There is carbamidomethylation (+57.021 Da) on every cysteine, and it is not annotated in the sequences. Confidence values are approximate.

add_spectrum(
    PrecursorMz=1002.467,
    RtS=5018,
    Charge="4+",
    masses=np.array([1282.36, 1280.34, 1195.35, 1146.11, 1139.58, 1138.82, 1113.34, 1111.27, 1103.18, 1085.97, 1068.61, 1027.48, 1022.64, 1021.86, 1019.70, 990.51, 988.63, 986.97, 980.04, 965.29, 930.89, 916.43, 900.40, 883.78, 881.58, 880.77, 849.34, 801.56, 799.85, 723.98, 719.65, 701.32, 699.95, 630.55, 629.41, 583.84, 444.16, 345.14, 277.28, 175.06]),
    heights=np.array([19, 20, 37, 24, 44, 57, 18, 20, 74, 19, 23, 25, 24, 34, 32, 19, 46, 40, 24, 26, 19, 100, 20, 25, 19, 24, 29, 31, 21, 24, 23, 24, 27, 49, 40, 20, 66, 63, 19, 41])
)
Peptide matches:
#1 KGVMELYISDHPLDCLTCAANGDCELQDTAGQVGLR (probable, 90%)
PTMs: only the fixed ones; Elemental formula: C166H268N48O59S4; Calculated monoisotopic mass: 4005.8329 Da; Matched intensity: 44%; Cleavages seen: 13 of 35; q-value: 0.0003; Species: Methylorubrum extorquens; Residues whose order the peaks leave open: K1-D14, C15-L16, C18-N21, G22-D23, C24-L26, T29-A30, G34-L35
Matched peaks:
916.43,y9
444.16,y4
345.14,y3
988.63,b26 3+
175.06,y1
986.97,b17 2+
629.41,y6
1195.35,b21 2+
801.56,y8
1027.48,y10-NH3
723.98,y13 2+
1146.11,b31 3+
1068.61,y20 2+
799.85,b14 2+

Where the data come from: Sample origin: Methylorubrum extorquens PA1. Sample details: strain: PA1; material: bacterial cells. Digest: trypsin. Acquired on Orbitrap Fusion with HCD. The fragment scans are low resolution (about ±0.5 m/z).